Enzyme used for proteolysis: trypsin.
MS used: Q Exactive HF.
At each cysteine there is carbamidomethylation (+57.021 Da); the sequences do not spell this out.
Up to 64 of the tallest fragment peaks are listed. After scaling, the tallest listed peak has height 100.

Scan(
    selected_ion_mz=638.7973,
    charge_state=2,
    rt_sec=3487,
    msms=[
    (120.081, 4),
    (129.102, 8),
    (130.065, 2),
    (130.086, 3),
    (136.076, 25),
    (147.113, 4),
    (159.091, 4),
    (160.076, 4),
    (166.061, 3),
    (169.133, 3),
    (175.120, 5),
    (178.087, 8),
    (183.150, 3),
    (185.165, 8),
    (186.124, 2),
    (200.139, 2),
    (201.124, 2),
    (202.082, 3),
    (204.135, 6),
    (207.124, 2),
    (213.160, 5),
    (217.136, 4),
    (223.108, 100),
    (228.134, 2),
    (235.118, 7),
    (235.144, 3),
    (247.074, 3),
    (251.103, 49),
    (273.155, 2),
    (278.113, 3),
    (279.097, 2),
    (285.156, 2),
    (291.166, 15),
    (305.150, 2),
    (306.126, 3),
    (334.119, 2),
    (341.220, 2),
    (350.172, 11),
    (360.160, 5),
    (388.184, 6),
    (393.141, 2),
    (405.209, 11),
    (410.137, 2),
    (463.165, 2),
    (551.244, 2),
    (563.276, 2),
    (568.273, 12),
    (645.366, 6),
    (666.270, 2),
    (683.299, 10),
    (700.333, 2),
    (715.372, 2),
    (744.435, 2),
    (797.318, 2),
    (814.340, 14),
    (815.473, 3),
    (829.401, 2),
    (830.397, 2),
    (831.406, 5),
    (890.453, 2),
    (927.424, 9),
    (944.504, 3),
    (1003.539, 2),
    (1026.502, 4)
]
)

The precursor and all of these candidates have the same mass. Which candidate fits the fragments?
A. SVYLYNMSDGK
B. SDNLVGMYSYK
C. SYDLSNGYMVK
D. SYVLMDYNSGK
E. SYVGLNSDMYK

D fits best.

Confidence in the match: 99%
Peaks accounted for:
129.102: y1-H2O+
130.086: y1-NH3+
136.076: Y immonium
147.113: y1+
185.165: int VL-CO
186.124: y2-H2O+
202.082: int NS
204.135: y2+
213.160: int VL
223.108: a2+
247.074: int MD
251.103: b2+
273.155: y3-H2O+
278.113: int YN
279.097: int DY
291.166: y3+
350.172: b3+
360.160: int LMD
388.184: y4-NH3+
393.141: int DYN
405.209: y4+
410.137: int MDY
551.244: y5-NH3+
568.273: y5+
666.270: y6-NH3+
683.299: y6+
797.318: y7-NH3+
814.340: y7+
927.424: y8+
1026.502: y9+
Likely co-fragmented peptide: M[+15.9949]WEAVGVQVSR, 2+, precursor 639.32. Ions: y1+ 175.120, b3+ 463.165, y6+ 645.366, y7+ 744.435, y8+ 815.473